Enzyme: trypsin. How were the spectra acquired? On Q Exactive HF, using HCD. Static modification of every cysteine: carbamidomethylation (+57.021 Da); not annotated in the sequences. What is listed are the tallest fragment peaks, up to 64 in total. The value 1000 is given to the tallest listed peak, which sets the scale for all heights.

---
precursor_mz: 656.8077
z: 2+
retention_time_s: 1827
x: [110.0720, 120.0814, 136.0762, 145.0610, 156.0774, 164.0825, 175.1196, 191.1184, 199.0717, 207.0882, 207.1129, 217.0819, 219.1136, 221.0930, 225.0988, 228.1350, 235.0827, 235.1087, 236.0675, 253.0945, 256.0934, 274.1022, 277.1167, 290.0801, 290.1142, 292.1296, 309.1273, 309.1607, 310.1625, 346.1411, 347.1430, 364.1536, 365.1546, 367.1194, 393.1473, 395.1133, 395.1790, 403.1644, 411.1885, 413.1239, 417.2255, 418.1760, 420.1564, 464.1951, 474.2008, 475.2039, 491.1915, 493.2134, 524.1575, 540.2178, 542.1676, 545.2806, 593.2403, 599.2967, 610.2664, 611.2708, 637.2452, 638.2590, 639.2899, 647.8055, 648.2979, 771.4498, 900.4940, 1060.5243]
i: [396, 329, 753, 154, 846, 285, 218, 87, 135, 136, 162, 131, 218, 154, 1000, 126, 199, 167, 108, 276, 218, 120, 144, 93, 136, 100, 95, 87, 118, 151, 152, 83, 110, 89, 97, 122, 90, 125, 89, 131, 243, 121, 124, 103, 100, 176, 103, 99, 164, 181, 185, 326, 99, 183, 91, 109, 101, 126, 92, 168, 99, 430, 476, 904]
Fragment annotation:
| m/z | ion |
|---|---|
| 175.1196 | y1 +R |
| 417.2255 | y4 +GNA |
| 545.2806 | y5 +Q |
| 771.4498 | y7 +IL |
| 900.4940 | y8 +E |
| 1060.5243 | y9 +C |
| 599.2967 | y10++ +H |
| 253.0945 | b2 +N(+0.98)H |
| 413.1239 | b3 +C |
| 542.1676 | b4 +E |
| 235.0827 | b2-H2O |
| 236.0675 | b2-NH3 |
| 395.1133 | b3-H2O |
| 524.1575 | b4-H2O |
| 637.2452 | b5-H2O |
| 225.0988 | a2 |
| 647.8055 | precursor-H2O++ |
| 648.2979 | precursor-NH3++ |
| 290.0801 | int. CE |
| 403.1644 | int. CEI |
| 110.0720 | H immonium |
Proposed sequence: N(+0.98)HCEILQGNAR
Confidence: very high, 99%
Elemental formula: C52H85N19O19S
Calculated monoisotopic mass: 1311.5990 Da
Intensity explained: 46%
Backbone bonds with an ion: 7 of 10
Order not fixed by the main ion series: G8-A10